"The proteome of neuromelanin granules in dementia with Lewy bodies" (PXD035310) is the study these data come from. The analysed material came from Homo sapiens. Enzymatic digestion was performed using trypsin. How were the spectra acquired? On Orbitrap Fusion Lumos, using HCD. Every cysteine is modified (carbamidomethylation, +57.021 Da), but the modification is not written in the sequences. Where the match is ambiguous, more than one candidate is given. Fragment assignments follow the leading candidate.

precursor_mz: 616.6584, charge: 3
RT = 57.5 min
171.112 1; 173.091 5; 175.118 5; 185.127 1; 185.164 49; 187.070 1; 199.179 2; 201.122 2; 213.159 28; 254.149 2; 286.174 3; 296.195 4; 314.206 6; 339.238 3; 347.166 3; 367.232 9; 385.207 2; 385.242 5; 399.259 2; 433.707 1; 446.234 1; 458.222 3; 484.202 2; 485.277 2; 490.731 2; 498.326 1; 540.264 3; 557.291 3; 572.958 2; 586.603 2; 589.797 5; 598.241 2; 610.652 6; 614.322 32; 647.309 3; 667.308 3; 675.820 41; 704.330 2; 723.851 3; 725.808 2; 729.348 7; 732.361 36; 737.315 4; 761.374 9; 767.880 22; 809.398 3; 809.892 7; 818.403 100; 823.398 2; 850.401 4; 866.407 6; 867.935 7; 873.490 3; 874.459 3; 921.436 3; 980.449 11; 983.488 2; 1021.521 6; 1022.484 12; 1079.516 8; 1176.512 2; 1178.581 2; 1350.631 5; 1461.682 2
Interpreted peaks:
mz,ion
175.12,y1 +R
347.17,y3 +GD
446.23,y4 +V
614.32,y6 +PA
729.35,y7 +D
866.41,y8 +H
433.71,y8^2
980.45,y9 +N
490.73,y9^2
1079.52,y10 +V
540.26,y10^2
1178.58,y11 +V
589.80,y11^2
647.31,y12^2 +D
1350.63,y13 +G
675.82,y13^2
732.36,y14^2 +I
767.88,y15^2 +A
818.40,y16^2 +T
867.94,y17^2 +V
213.16,b2 +LV
314.21,b3 +T
385.24,b4 +A
498.33,b5 +I
667.31,y13-NH3^2
723.85,y14-NH3^2
809.40,y16-H2O^2
809.89,y16-NH3^2
296.20,b3-H2O
367.23,b4-H2O
185.16,a2
610.65,prec-H2O^3
171.11,int IG
173.09,int TA
185.13,int AI
201.12,int VT
286.17,int TAI
385.21,int IGDV
Possible sequences:
  LVTAIGDVVNHDPAVGDR | almost certain, 99%
Elemental formula: C79H130N24O27
Mass error: -0.2 ppm
Backbone bonds with an ion: 15 of 17
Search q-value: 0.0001
Taxon: Homo sapiens
Precursor neutral mass: 1846.953 Da